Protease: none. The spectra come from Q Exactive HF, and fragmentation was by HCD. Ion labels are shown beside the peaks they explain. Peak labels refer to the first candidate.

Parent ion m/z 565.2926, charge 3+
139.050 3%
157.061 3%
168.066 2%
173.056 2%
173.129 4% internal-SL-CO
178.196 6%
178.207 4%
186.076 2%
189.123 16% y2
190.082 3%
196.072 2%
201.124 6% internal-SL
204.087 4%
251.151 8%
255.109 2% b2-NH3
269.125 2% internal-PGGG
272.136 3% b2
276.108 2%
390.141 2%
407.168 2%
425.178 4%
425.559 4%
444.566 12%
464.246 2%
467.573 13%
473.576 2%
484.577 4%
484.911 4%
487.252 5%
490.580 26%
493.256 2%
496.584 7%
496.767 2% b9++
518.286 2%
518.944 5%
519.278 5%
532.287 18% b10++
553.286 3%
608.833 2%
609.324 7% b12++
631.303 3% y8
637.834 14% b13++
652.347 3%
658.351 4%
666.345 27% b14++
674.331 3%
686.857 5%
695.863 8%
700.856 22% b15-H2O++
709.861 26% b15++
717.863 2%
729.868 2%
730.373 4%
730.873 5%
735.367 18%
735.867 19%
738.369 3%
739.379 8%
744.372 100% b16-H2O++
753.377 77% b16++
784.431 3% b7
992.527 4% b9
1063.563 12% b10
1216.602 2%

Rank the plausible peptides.
DRPSTKVHAAPGGGSSLG
Certainty: almost certain
Other possibilities: none

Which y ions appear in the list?
y2 and y8.

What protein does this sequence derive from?
Uncharacterized protein (LOC112295435, A0A7I4BIY4), residues 220 to 237 (shared; other genes: 1).